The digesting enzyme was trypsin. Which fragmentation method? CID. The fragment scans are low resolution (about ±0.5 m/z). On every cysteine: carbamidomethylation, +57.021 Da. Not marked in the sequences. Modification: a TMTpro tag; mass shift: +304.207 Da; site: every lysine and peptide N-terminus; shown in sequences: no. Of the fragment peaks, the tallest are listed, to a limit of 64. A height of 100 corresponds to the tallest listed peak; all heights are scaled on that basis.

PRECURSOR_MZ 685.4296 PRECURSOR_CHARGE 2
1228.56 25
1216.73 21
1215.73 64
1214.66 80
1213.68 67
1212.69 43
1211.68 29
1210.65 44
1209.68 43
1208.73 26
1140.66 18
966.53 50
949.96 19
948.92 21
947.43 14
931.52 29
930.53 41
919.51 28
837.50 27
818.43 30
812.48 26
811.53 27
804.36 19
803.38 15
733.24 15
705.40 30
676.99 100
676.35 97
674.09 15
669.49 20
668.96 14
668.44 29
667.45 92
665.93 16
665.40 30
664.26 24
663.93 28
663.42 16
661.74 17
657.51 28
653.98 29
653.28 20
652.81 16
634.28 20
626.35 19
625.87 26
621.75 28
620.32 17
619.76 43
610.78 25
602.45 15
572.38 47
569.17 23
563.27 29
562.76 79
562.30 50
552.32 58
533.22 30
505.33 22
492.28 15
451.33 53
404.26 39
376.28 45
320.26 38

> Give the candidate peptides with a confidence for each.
{"VETAITK": "very high"}

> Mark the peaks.
p-H2O++ (676.35); y2+ (552.32); y1+ (451.33); y6+ (966.53); a1+ (376.28); b1+ (404.26); y3+ (665.40); b5+ (818.43); b4+ (705.40); b2+ (533.22); b6+ (919.51); y5+ (837.50); a2+ (505.33); b3+ (634.28)